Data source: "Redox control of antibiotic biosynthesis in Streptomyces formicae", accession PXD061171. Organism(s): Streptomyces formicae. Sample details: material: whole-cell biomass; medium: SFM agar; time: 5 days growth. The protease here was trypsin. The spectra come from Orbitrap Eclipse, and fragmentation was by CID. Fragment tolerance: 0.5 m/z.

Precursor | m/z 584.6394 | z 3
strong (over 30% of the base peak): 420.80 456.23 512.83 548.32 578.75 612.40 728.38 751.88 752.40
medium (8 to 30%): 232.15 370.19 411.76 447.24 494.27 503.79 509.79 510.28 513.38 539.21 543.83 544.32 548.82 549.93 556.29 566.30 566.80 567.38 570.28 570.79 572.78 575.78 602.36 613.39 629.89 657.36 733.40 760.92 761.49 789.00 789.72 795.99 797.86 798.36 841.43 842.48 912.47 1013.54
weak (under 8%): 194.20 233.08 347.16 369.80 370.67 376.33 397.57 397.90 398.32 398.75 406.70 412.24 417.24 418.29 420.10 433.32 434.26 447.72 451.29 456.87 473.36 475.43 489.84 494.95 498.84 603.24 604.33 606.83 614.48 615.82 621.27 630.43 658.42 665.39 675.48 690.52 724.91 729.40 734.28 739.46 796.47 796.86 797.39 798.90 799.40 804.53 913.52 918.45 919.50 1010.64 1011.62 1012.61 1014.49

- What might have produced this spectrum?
  1. (tmtpro)-APEHTALAYFDGR - very strong, 99%

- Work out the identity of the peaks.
  - y2, 232.15
- y3, 347.16
- b4²⁺, 370.19
- b1, 376.33
- b5²⁺, 420.80
- b6-H2O²⁺, 447.24
- b6²⁺, 456.23
- b2, 473.36
- y4, 494.27
- b7-H2O²⁺, 503.79
- b7²⁺, 512.83
- b8²⁺, 548.32
- y10-H2O²⁺, 566.80
- y10²⁺, 575.78
- parent-H2O³⁺, 578.75
- b3, 602.36
- b3 isotope, 603.24
- b9²⁺, 629.89
- y5, 657.36
- y5 isotope, 658.42
- y6, 728.38
- y6 isotope, 729.40
- b4, 739.46
- b11-H2O²⁺, 751.88
- b11²⁺, 760.92
- b12²⁺, 789.72
- y7, 841.43
- y7 isotope, 842.48
- y8, 912.47
- y8 isotope, 913.52
- y9, 1013.54
- y9 isotope, 1014.49

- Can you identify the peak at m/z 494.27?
  m/z 494.27 is due to y4, that is, the last 4 residues (FDGR), charge 1+.

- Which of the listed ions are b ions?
  b1, b2, b3, b4, b5, b6, b7, b8, b9, b11 and b12.